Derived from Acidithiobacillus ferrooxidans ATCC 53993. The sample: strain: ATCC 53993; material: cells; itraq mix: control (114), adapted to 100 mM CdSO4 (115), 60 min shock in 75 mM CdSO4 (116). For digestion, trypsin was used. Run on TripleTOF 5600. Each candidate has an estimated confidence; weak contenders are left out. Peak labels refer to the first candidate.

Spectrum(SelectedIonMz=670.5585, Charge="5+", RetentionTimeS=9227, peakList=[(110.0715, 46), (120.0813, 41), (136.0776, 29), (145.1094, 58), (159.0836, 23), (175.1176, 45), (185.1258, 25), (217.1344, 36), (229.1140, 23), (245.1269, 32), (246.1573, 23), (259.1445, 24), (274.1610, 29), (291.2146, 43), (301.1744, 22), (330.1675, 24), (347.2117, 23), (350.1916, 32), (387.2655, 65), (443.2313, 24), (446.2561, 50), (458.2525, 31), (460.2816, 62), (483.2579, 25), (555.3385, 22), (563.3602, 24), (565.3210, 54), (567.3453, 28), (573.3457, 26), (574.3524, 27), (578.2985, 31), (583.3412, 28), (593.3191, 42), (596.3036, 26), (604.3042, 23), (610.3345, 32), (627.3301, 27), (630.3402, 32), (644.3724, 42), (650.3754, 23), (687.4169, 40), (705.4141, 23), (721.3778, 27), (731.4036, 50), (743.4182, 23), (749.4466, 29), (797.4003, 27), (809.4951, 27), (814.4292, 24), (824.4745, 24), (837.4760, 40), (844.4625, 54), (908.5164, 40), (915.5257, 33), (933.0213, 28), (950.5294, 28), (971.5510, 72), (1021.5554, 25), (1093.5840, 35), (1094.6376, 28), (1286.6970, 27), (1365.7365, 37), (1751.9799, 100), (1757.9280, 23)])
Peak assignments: 110.07 -> imm. H | 120.08 -> imm. F | 136.08 -> imm. Y | 145.11 -> tag ion | 175.12 -> y1 | 446.26 -> b3 | 460.28 -> y4 | 565.32 -> a4 | 593.32 -> b4 | 721.38 -> b5 | 971.55 -> y9 | 1757.93 -> y14
Best hit: [+144.1021]-MLGFQAAGSAPFIVGHYVK[+144.1021]DPETIATAIR
Probability: 0.60
Measured neutral mass: 3347.756 Da